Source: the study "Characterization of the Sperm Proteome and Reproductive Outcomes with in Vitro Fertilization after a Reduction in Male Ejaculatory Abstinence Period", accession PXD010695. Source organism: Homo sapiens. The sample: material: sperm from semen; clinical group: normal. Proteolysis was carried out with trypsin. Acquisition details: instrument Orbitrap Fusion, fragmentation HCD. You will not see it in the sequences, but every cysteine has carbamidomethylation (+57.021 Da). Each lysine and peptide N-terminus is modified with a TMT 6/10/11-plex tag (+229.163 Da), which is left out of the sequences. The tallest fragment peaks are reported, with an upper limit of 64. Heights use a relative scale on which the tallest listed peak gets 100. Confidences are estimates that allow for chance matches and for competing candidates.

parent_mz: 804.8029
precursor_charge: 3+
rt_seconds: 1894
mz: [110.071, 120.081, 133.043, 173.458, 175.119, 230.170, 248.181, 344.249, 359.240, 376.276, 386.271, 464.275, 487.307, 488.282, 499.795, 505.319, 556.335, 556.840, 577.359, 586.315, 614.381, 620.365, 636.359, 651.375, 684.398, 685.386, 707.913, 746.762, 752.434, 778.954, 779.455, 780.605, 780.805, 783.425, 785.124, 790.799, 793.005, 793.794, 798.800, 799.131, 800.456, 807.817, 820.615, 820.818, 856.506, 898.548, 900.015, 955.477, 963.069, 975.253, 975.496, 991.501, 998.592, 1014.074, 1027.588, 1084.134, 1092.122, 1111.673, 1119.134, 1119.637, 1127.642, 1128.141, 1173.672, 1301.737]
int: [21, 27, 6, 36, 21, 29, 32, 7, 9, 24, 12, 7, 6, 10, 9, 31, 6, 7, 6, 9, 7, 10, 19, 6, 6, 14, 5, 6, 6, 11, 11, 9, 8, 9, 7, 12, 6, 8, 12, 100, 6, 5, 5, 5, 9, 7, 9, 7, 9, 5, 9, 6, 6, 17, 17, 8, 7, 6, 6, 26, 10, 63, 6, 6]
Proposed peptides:
  RVELEAALQQAKEELAR, high
PTMs: only the fixed ones
Formula: C99[13C]8H184N28[15N]2O32
Calculated monoisotopic mass: 2411.3902 Da
Intensity explained: 49%
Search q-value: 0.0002
Protein: Keratin, type II cytoskeletal 4 (KRT4, P19013)
Position in protein: 401-417
Protein's organism: Homo sapiens
Precursor neutral mass: 2411.387 Da
Peak assignments: 175.119 is y1; 359.240 is y3; 488.282 is y4; 1173.672 is y8; 1301.737 is y9; 651.375 is y9++; 707.913 is y10++; 778.954 is y12++; 900.015 is y14++; 1014.074 is y16++; 386.271 is b1; 614.381 is b3; 856.506 is b5; 464.275 is b6++; 998.592 is b7; 499.795 is b7++; 1111.673 is b8; 556.335 is b8++; 620.365 is b9++; 684.398 is b10++; 898.548 is b12++; 963.069 is b13++; 1027.588 is b14++; 1084.134 is b15++; 1119.637 is b16++; 798.800 is prec-H2O+++; 799.131 is prec-NH3+++; 487.307 is internal-KE; 230.170 is cleaved tag; 556.840 is b8++ iso1; 779.455 is y12++ iso1